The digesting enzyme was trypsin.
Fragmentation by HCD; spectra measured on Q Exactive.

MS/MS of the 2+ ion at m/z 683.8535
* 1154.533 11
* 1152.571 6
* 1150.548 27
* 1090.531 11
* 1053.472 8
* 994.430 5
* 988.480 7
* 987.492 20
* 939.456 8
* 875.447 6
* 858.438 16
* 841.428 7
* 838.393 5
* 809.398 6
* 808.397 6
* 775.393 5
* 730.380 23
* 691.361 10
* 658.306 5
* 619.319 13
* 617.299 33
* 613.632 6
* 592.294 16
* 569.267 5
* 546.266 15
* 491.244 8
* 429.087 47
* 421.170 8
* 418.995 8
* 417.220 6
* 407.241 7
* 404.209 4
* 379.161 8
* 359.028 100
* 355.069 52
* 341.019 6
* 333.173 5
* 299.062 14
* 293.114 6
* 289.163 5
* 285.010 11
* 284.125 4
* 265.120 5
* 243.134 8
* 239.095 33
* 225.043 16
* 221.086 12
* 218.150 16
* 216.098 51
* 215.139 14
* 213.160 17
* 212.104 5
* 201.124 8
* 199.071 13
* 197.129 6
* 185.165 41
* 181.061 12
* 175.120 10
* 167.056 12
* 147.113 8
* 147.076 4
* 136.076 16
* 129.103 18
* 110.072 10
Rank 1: VLTNTM(ox)VTSADAK
Posterior probability: 99%
Modified residues: oxidation on M6; Elemental formula: C56H99N15O22S; Calculated monoisotopic mass: 1365.6810 Da; Precursor mass error: +8.4 ppm; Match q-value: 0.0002; Residues the ladder does not order: V1-L2
Marked peaks: {"185.165": "a2", "129.103": "y1-H2O", "213.160": "b2", "858.438": "b8-H2O", "218.150": "y2", "592.294": "y6", "1154.533": "y11", "1090.531": "y11-CH4SO", "691.361": "y7", "201.124": "y2-NH3", "1053.472": "y10", "491.244": "y5", "939.456": "y9", "147.113": "y1", "875.447": "y9-CH4SO", "838.393": "y8", "569.267": "y11-NH3++", "775.393": "b7", "333.173": "y3", "404.209": "y4"}